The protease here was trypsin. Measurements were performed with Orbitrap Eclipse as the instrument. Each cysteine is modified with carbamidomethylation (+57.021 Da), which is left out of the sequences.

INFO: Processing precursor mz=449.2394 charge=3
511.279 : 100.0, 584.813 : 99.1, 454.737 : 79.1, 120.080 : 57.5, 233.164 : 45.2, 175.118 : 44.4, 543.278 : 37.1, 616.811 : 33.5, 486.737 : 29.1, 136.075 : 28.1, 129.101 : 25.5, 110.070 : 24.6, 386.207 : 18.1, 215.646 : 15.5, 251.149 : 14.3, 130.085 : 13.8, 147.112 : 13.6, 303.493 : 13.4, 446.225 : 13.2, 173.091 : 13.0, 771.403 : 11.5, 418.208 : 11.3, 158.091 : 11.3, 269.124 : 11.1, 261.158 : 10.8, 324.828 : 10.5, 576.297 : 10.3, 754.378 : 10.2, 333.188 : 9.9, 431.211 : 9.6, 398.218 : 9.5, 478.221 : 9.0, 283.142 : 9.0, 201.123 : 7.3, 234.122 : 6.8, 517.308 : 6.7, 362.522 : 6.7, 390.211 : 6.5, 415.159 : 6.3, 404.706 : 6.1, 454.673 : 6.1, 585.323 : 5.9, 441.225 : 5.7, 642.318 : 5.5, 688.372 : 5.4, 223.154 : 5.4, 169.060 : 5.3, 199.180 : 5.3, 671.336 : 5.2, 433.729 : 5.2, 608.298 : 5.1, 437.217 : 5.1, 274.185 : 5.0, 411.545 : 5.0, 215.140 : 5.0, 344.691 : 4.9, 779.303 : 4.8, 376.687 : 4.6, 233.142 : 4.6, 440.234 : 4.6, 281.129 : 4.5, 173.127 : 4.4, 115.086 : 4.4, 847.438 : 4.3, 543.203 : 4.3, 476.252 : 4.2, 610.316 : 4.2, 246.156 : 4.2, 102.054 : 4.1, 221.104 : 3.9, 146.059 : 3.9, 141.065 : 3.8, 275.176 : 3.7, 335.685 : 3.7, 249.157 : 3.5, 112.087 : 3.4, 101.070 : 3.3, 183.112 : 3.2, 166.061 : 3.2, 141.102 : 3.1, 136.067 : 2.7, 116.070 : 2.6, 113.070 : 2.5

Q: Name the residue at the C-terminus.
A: That is arginine (R).

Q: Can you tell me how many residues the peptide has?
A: Residue count: 10.

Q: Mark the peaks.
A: {"175.118": "y1", "215.646": "y3++", "688.372": "y5", "344.691": "y5++", "418.208": "y6++", "486.737": "y7++", "324.828": "y7+++", "543.278": "y8++", "362.522": "y8+++", "616.811": "y9++", "411.545": "y9+++", "261.158": "b2", "158.091": "y1-NH3", "335.685": "y5-H2O++", "771.403": "y6-CH4SO", "386.207": "y6-CH4SO++", "454.737": "y7-CH4SO++", "478.221": "y7-NH3++", "511.279": "y8-CH4SO++", "584.813": "y9-CH4SO++", "608.298": "y9-NH3++", "233.164": "a2", "398.218": "internal FLH", "102.054": "immonium E", "110.070": "immonium H", "112.087": "immonium R-NH3", "120.080": "immonium F"}

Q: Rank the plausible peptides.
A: IFLHM[Oxidation]EEVRR 0.99